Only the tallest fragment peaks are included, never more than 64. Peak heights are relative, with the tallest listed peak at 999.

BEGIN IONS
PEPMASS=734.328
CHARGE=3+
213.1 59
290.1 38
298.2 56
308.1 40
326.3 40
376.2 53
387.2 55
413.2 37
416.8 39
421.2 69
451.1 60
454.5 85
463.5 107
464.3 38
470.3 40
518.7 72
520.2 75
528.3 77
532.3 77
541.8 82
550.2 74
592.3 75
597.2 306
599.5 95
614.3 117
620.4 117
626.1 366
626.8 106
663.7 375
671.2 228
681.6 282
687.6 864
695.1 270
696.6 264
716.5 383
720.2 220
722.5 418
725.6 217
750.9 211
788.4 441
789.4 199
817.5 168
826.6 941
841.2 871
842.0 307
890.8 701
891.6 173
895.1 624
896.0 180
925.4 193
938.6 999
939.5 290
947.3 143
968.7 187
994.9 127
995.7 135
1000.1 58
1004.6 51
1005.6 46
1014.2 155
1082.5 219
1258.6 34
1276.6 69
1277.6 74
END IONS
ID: [+26.0157]-DALSHYFGSSGQHSSYFER
How sure: 80%
Precursor neutral mass: 2199.962 Da
Fragment assignments:
451.1: y(3)
614.3: y(4)
788.4: y(6)
925.4: y(7)
463.5: y(7)++
599.5: y(10)++
671.2: y(12)++
826.6: y(14)++
895.1: y(15)++
597.2: y(15)+++
938.6: y(16)++
626.1: y(16)+++
994.9: y(17)++
663.7: y(17)+++
687.6: y(18)+++
213.1: b(2)
326.3: b(3)
413.2: b(4)
550.2: b(5)
1004.6: b(9)
1276.6: b(12)
750.9: b(14)++
1014.2: b(18)++
817.5: y(14)-H2O++
532.3: b(5)-H2O
1258.6: b(12)-H2O
298.2: a(3)
789.4: y(6) iso1

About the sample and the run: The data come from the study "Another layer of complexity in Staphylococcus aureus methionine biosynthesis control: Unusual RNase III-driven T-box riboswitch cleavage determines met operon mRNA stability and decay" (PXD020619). The sample analysed here came from Staphylococcus aureus subsp. aureus str. Newman. The sample: strain: Newman; material: cells; medium: chemically defined medium without methionine; treatment: methionine addition after methionine deprivation; dose: 10 mM methionine. The protease here was trypsin. Expect fragment mass errors of up to 0.5 m/z.